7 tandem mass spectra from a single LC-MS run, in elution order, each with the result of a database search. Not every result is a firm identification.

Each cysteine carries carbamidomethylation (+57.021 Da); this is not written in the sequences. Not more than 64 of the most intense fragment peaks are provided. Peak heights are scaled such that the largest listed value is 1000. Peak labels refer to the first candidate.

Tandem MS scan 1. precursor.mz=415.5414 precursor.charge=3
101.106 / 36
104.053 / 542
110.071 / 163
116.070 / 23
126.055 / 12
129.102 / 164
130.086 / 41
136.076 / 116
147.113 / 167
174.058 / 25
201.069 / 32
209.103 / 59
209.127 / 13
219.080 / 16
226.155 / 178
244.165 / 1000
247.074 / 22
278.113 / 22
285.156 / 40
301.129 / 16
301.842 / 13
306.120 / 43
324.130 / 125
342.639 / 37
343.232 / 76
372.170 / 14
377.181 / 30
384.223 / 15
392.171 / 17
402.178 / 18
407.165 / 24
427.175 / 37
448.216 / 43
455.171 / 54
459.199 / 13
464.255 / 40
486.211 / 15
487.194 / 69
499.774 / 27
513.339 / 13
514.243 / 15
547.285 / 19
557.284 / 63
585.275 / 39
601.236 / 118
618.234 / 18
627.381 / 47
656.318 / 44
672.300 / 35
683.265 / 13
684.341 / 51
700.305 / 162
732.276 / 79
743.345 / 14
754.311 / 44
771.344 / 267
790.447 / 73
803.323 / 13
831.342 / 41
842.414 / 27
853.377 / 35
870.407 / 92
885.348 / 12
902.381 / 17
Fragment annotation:
| m/z | ion |
|---|---|
| 147.113 | y1 +K |
| 244.165 | y2 +P |
| 343.232 | y3 +V |
| 513.339 | y5 +VA |
| 627.381 | y6 +N |
| 790.447 | y7 +Y |
| 464.255 | y8^2+ +H |
| 499.774 | y9^2+ +A |
| 557.284 | y10^2+ +D |
| 247.074 | b2 +MD |
| 455.171 | b4 +AH |
| 618.234 | b5 +Y |
| 732.276 | b6 +N |
| 831.342 | b7 +V |
| 902.381 | b8 +A |
| 129.102 | y1-H2O |
| 130.086 | y1-NH3 |
| 226.155 | y2-H2O |
| 885.348 | b8-NH3 |
| 219.080 | a2 |
| 427.175 | a4 |
| 209.103 | int. AH |
| 278.113 | int. YN |
| 285.156 | int. NVA |
| 301.129 | int. HY |
| 324.130 | int. DAH |
| 377.181 | int. YNV |
| 384.223 | int. NVAV |
| 448.216 | int. YNVA |
| 486.211 | int. AHYN |
| 487.194 | int. DAHY |
| 514.243 | int. HYNV |
| 101.106 | K immonium |
| 104.053 | M immonium |
| 110.071 | H immonium |
| 136.076 | Y immonium |
Ranking:
1. MDAHYNVAVPK (high)

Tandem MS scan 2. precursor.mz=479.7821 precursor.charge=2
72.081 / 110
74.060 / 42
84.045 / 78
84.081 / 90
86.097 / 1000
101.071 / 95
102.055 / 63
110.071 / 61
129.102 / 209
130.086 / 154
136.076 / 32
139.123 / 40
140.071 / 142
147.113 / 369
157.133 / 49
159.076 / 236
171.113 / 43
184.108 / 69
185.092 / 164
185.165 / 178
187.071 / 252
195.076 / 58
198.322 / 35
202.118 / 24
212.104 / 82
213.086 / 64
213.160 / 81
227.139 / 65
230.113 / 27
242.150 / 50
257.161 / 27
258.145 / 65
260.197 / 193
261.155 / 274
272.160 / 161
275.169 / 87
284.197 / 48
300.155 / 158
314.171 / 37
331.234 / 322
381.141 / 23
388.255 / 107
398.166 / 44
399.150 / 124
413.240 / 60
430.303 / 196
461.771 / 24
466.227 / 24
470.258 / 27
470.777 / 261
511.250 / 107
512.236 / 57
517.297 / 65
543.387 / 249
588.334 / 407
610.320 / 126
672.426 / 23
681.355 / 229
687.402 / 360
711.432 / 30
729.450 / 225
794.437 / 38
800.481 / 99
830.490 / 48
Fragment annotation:
| m/z | ion |
|---|---|
| 147.113 | y1 +K |
| 275.169 | y2 +Q |
| 388.255 | y3 +L |
| 517.297 | y4 +E |
| 588.334 | y5 +A |
| 687.402 | y6 +V |
| 800.481 | y7 +I |
| 159.076 | b2 +SA |
| 272.160 | b3 +I |
| 129.102 | y1-H2O |
| 130.086 | y1-NH3 |
| 257.161 | y2-H2O |
| 258.145 | y2-NH3 |
| 794.437 | b8-H2O |
| 470.777 | parent-H2O^2+ |
| 171.113 | int. VA |
| 185.165 | int. IV-CO |
| 213.160 | int. IV |
| 242.150 | int. LQ |
| 284.197 | int. AIV |
| 300.155 | int. VAE |
| 314.171 | int. AEL |
| 413.240 | int. IVAE |
| 72.081 | V immonium |
| 84.045 | E-H2O immonium |
| 84.081 | K-NH3 immonium |
| 86.097 | L/I immonium |
| 101.071 | Q immonium |
| 102.055 | E immonium |
Ranking:
1. SAIVAELQK (high)

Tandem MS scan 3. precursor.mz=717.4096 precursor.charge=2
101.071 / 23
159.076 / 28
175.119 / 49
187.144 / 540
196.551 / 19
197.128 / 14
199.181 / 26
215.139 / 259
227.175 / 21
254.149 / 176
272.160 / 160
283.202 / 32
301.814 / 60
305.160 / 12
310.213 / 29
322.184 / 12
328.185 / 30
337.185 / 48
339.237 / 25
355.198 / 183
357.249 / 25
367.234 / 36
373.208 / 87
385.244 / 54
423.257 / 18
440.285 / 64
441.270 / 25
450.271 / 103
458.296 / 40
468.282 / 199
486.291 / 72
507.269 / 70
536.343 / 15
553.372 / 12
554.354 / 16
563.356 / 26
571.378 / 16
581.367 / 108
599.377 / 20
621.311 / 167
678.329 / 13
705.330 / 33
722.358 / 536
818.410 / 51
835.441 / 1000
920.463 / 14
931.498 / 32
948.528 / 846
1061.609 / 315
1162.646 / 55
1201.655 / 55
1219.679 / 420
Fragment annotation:
| m/z | ion |
|---|---|
| 175.119 | y1 +R |
| 322.184 | y2 +F |
| 507.269 | y4 +GQ |
| 621.311 | y5 +N |
| 722.358 | y6 +T |
| 835.441 | y7 +I |
| 948.528 | y8 +I |
| 1061.609 | y9 +L |
| 1162.646 | y10 +T |
| 1219.679 | y11 +G |
| 215.139 | b2 +TL |
| 272.160 | b3 +G |
| 373.208 | b4 +T |
| 486.291 | b5 +L |
| 599.377 | b6 +I |
| 305.160 | y2-NH3 |
| 705.330 | y6-NH3 |
| 818.410 | y7-NH3 |
| 931.498 | y8-NH3 |
| 197.128 | b2-H2O |
| 254.149 | b3-H2O |
| 355.198 | b4-H2O |
| 468.282 | b5-H2O |
| 581.367 | b6-H2O |
| 187.144 | a2 |
| 458.296 | a5 |
| 571.378 | a6 |
| 159.076 | int. GT |
| 199.181 | int. LI-CO |
| 227.175 | int. LI |
| 385.244 | int. LGTL |
| 101.071 | Q immonium |
Ranking:
1. TLGTLIITNGQFR (high)

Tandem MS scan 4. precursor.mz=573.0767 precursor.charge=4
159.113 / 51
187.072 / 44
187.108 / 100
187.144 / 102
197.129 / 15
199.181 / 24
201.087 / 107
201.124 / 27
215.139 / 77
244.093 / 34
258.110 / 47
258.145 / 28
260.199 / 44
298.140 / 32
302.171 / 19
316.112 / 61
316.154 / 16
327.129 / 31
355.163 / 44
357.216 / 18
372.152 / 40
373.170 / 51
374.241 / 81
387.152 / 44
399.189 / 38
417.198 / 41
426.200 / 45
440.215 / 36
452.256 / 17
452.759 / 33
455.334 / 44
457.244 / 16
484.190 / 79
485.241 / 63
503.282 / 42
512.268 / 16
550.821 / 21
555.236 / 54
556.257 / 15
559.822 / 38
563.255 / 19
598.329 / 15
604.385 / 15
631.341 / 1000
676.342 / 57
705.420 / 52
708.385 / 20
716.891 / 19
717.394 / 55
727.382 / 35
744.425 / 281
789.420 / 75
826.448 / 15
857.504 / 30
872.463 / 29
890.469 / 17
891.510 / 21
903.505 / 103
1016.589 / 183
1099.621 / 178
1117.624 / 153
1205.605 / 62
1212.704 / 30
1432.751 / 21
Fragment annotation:
| m/z | ion |
|---|---|
| 260.199 | y2 +LK |
| 374.241 | y3 +N |
| 503.282 | y4 +E |
| 631.341 | y6 +GA |
| 744.425 | y7 +L |
| 857.504 | y8 +L |
| 903.505 | b8 |
| 452.256 | b8^2+ |
| 1016.589 | b9 +I |
| 716.891 | b13^2+ |
| 357.216 | y3-NH3 |
| 1099.621 | b10-H2O |
| 1212.704 | b11-H2O |
| 708.385 | b13-NH3^2+ |
| 187.144 | int. IT-CO |
| 197.129 | int. IT-H2O |
| 201.087 | int. AE |
| 201.124 | int. IS |
| 215.139 | int. IT |
| 244.093 | int. EN |
| 258.110 | int. EQ |
| 302.171 | int. TIS |
| 372.152 | int. GAEN |
| 417.198 | int. TISD |
| 563.255 | int. PHEQA |
| 676.342 | int. PHEQAL |
Ranking:
1. VKPHEQALITISDLLGAENLK (fairly high)

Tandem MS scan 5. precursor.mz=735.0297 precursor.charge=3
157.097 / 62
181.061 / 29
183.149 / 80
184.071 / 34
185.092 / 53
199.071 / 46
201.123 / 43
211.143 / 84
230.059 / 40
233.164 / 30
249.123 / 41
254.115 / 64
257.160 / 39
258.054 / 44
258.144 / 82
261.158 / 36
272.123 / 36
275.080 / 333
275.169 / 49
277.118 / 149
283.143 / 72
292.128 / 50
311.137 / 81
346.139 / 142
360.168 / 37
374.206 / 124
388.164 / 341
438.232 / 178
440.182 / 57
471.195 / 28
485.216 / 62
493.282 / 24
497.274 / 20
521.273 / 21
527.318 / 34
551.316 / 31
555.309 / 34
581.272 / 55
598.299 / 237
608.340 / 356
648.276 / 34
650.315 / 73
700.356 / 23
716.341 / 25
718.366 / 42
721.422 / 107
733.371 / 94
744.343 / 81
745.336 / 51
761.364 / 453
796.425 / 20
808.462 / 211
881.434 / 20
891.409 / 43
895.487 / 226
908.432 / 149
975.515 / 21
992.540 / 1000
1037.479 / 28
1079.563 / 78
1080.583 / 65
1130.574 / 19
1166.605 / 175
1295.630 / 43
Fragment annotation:
| m/z | ion |
|---|---|
| 275.169 | y2 +QK |
| 438.232 | y3 +Y |
| 551.316 | y4 +L |
| 608.340 | y5 +G |
| 721.422 | y6 +I |
| 808.462 | y7 +S |
| 895.487 | y8 +S |
| 992.540 | y9 +P |
| 1079.563 | y10 +S |
| 1166.605 | y11 +S |
| 275.080 | b2 +CN |
| 388.164 | b3 +L |
| 485.216 | b4 +P |
| 598.299 | b5 +I |
| 761.364 | b6 +Y |
| 908.432 | b7 +F |
| 1037.479 | b8 +E |
| 257.160 | y2-H2O |
| 258.144 | y2-NH3 |
| 975.515 | y9-NH3 |
| 258.054 | b2-NH3 |
| 581.272 | b5-NH3 |
| 744.343 | b6-NH3 |
| 891.409 | b7-NH3 |
| 360.168 | a3 |
| 733.371 | a6 |
| 157.097 | int. SP-CO |
| 183.149 | int. LP-CO |
| 185.092 | int. SP |
| 201.123 | int. SI |
| 211.143 | int. LP |
| 249.123 | int. FE-CO |
| 254.115 | int. SSP-H2O |
| 272.123 | int. SSP |
| 277.118 | int. FE |
| 283.143 | int. YF-CO |
| 292.128 | int. YQ |
| 311.137 | int. YF |
| 374.206 | int. PIY |
| 440.182 | int. YFE |
| 521.273 | int. PIYF |
| 555.309 | int. PSSIGL |
| 650.315 | int. PIYFE |
Ranking:
1. CNLPIYFESSPSSIGLYQK (high)

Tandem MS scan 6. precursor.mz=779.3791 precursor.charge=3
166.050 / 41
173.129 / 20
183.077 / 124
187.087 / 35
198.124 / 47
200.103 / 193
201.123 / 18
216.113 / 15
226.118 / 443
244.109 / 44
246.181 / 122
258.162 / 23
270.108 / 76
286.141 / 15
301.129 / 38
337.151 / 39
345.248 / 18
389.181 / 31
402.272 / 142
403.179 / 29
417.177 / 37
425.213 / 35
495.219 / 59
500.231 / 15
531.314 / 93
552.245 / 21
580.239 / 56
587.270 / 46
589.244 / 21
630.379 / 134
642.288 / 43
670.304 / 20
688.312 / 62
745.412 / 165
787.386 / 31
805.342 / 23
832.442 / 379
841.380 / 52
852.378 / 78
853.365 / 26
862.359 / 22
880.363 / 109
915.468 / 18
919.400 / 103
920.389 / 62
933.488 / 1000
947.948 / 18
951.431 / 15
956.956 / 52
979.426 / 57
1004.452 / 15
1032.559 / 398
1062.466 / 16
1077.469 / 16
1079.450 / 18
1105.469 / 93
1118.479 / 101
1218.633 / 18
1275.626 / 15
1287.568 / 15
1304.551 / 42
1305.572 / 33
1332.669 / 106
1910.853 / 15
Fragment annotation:
| m/z | ion |
|---|---|
| 246.181 | y2 +VK |
| 345.248 | y3 +V |
| 173.129 | y3^2+ |
| 402.272 | y4 +G |
| 531.314 | y5 +E |
| 630.379 | y6 +V |
| 745.412 | y7 +D |
| 832.442 | y8 +S |
| 933.488 | y9 +T |
| 1032.559 | y10 +V |
| 1218.633 | y11 +W |
| 1332.669 | y13 +GG |
| 200.103 | b2 +AQ |
| 425.213 | b4 +PQ |
| 841.380 | b8 |
| 1004.452 | b9 +Y |
| 1118.479 | b11 +GG |
| 1304.551 | b12 +W |
| 915.468 | y9-H2O |
| 947.948 | y18-NH3^2+ |
| 183.077 | b2-NH3 |
| 198.124 | int. QP-CO |
| 201.123 | int. VT |
| 216.113 | int. GW-CO |
| 226.118 | int. QP |
| 244.109 | int. GW |
| 270.108 | int. PGD |
| 286.141 | int. VEG |
| 301.129 | int. GGW |
| 403.179 | int. VTSD |
| 417.177 | int. PGDF |
| 495.219 | int. PQPGD |
| 580.239 | int. PGDFY |
| 642.288 | int. PQPGDF |
Ranking:
1. AQPQPGDFYGGWVTSDVEGVVK (high)

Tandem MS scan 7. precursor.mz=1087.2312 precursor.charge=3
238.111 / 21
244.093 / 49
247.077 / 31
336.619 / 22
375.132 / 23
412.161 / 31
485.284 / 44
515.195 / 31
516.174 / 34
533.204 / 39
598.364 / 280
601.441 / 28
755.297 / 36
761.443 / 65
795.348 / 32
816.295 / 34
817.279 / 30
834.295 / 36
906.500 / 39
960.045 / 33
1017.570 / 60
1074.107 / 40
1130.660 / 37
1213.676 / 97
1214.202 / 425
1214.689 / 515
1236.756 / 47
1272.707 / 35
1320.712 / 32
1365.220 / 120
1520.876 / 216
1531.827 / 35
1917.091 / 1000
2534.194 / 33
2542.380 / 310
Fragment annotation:
| m/z | ion |
|---|---|
| 485.284 | y5 |
| 598.364 | y6 +I |
| 1520.876 | y14 |
| 1917.091 | y18 |
| 1213.676 | y23^2+ |
| 533.204 | b5 |
| 834.295 | b7 +WD |
| 515.195 | b5-H2O |
| 516.174 | b5-NH3 |
| 816.295 | b7-H2O |
| 817.279 | b7-NH3 |
| 244.093 | int. DQ |
| 375.132 | int. MDQ |
Ranking:
1. GTMDQWDPALIDPLADQRPVILTDIPGVGR (low)

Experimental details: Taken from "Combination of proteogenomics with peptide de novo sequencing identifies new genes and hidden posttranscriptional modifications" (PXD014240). Sampled organism(s): Sordaria macrospora. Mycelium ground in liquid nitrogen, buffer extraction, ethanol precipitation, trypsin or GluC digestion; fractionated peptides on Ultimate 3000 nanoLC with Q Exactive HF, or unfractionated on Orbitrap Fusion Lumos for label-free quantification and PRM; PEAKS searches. The sample: strain: R19027 (wild type); genotype: wild type; genome: PRJNA391581; material: mycelium; time: 7 days; medium: BMM liquid medium; method: trypsin digestion, pH 8. Enzyme: trypsin.